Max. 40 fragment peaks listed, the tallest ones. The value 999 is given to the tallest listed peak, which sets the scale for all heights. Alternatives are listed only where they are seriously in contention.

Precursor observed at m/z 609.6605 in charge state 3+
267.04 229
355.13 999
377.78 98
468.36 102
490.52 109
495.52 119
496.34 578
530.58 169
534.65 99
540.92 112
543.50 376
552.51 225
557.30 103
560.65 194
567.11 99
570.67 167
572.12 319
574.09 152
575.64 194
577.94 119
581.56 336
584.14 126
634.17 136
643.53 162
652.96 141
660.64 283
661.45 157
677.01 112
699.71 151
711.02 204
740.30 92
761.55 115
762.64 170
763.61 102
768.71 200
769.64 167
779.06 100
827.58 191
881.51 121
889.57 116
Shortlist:
* VRSTVPQLGQTGYHQR (confidence 90%)
Modified residues: none; Molecular formula: C78H127N27O24; Calculated monoisotopic mass: 1825.9547 Da; Precursor mass error: +2.7 ppm; Share of listed intensity explained: 22%; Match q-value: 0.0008; From protein: Large ribosomal subunit protein uL3 (rpl3, A0A6C0UVN8); Location: 248-263; Residues the ladder does not order: V1-V5, P6-Q7, G12-R16
Peak assignments: 530.58 y9(2+), 543.50 b5, 575.64 b11-18(2+), 660.64 y5, 661.45 y5 iso1, 761.55 y6, 768.71 b7, 881.51 b8, 889.57 y7

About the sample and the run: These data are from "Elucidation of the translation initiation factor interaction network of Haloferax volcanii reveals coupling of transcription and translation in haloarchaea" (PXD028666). The sample under study is from Haloferax volcanii. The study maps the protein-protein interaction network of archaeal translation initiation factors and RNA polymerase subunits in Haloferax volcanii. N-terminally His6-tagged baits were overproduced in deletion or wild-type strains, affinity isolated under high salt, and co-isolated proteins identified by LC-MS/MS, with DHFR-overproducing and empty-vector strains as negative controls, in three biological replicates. Experimental condition: material: cytoplasmic extract, nickel affinity eluate; extract: His6-tag co-affinity isolation, tryptic digest. Protein cleavage by trypsin. These are CID spectra acquired on LTQ Orbitrap Velos. Expect fragment mass errors of up to 0.5 m/z.